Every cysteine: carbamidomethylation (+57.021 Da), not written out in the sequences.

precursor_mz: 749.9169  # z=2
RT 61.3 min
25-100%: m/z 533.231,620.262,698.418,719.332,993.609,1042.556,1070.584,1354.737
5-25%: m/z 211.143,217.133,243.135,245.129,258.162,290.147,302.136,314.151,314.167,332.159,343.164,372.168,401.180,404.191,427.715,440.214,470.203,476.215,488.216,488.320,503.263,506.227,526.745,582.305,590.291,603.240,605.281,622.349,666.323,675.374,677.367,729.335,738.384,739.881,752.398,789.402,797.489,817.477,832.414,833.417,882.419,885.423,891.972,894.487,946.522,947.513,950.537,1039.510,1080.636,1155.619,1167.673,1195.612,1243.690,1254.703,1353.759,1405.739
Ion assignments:
mz,ion
698.418,y6
797.489,y7
993.609,y9
1080.636,y10
1167.673,y11
1254.703,y12
245.129,b2
332.159,b3
506.227,b5
314.151,b3-H2O
401.180,b4-H2O
488.216,b5-H2O
217.133,a2
Match: [Delta:H(2)C(2)]-AFSSSPVVPLAIER (confidence 0.35); else anything else (confidence 0.65)

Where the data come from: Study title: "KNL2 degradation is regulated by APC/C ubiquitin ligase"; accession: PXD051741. Organism of origin: Arabidopsis thaliana. Protein digestion was performed with trypsin. MS/MS acquired on maXis.